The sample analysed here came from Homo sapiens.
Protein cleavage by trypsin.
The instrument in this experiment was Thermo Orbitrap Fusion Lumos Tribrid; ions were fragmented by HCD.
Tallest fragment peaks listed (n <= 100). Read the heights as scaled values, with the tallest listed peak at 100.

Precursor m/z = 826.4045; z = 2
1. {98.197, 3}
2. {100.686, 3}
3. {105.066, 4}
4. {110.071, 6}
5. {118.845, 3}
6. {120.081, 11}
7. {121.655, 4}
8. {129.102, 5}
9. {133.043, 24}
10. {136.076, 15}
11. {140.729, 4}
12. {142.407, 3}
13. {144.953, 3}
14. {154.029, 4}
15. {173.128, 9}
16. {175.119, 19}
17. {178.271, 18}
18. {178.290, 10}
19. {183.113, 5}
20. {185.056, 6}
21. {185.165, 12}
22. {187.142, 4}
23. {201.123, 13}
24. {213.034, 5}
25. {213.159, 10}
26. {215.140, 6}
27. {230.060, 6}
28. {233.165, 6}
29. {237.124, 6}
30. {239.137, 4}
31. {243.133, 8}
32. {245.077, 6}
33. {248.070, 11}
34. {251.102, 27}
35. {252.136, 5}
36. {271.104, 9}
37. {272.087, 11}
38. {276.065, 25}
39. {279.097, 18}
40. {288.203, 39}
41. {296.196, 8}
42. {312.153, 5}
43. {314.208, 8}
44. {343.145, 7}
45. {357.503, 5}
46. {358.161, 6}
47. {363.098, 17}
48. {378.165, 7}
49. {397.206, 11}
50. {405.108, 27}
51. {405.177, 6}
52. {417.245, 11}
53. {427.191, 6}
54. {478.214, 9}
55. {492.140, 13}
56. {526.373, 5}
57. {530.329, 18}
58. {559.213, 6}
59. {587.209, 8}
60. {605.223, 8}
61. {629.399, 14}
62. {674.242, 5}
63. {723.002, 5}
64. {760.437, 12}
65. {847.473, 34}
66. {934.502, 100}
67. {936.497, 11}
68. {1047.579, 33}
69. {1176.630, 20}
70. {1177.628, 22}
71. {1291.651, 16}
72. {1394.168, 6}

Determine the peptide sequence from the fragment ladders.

Neutral mass 1650.794 Da (precursor m/z 826.4045, 2+).

y series, C-terminal end first, starting from the mass of water plus a proton (19.018):
y1 175.119: +156.101 = R
y2 288.203: +113.084 = L/I
y3 417.245: +129.042 = E
y4 530.329: +113.084 = L/I
y5 629.399: +99.070 = V
y6 760.437: +131.038 = M
y7 847.473: +87.036 = S
y8 934.502: +87.029 = S
y9 1047.579: +113.077 = L/I
y10 1176.630: +129.051 = E
y11 1291.651: +115.021 = D
Whole peptide (MH+) minus the last y ion: 360.15 = a gap of unknown composition

Start at 1.007 (a proton) and follow the b series from the N-terminus:
b2 201.123: +200.116 = a gap that fits L/I + S, or T + V (order open)
b(n) 605.223: +404.100 = a gap of unknown composition

Given the precursor mass, the b ion at 201.123 and the y ion at 1291.651 break bonds that are 160.03 apart: C(+57.02)

Result: [gap 200.116]C[Carbamidomethyl]DELSSMVLELR, incomplete where a mass is shown. Each L may be isoleucine.

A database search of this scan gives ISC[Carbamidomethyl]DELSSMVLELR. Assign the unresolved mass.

IS accounts for the 200.116 gap (calc. 200.116).
Calculated mass 1650.796 Da; observed 1650.794 Da.

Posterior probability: 99%
Assigned peaks: 133.04 [imm C(cam)] | 173.13 [a2] | 175.12 [y1] | 183.11 [b2-H2O] | 185.17 [int(VL-CO)] | 201.12 [b2] | 213.16 [int(VL)] | 215.14 [int(EL-CO)] | 230.06 [int(SC[Carbamidomethyl]-H2O)] | 243.13 [int(EL)] | 245.08 [int(DE)] | 248.07 [int(SC[Carbamidomethyl])] | 276.07 [int(C[Carbamidomethyl]D)] | 288.20 [y2] | 343.15 [b3-H2O] | 358.16 [int(DEL)] | 363.10 [int(SC[Carbamidomethyl]D)] | 405.11 [int(C[Carbamidomethyl]DE)] | 405.18 [int(SSMV)] | 417.25 [y3] | 492.14 [int(SC[Carbamidomethyl]DE)] | 530.33 [y4] | 587.21 [b5-H2O] | 605.22 [b5] | 629.40 [y5] | 760.44 [y6] | 847.47 [y7] | 934.50 [y8] | 1047.58 [y9] | 1176.63 [y10] | 1177.63 [y10 isotope] | 1291.65 [y11]